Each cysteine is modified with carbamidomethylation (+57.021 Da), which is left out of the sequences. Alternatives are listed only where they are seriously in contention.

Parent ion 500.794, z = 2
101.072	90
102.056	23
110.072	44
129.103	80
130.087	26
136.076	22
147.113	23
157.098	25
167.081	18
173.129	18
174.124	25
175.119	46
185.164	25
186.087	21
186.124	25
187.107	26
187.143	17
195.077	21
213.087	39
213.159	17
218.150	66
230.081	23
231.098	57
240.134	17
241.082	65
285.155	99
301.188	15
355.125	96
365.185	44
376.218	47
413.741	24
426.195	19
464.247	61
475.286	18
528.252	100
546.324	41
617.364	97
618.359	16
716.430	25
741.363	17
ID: VGQVAAVSAAK
Estimated confidence: 0.99
Molecular formula: C43H77N13O14 | Intensity explained: 42% | Bonds covered: 8 of 10 | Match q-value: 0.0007 | Observed mass: 999.573 Da
Assigned peaks:
y1 +K: 147.113
y2 +A: 218.150
y4 +SA: 376.218
y5 +V: 475.286
y6 +A: 546.324
y7 +A: 617.364
y8 +V: 716.430
b2 +VG: 157.098
b3 +Q: 285.155
y1-NH3: 130.087
y9-H2O++: 413.741
a2: 129.103
immonium Q: 101.072

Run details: The biological material was derived from Oryza sativa. Recorded for this sample: material: etiolated seedlings; treatment: ethylene; dose: 10 μL/L; time: 8 h ethylene, 2-day-old seedlings; extract: GFP-Trap immunoprecipitation. Protease for the digest: trypsin. Data were collected on Q Exactive.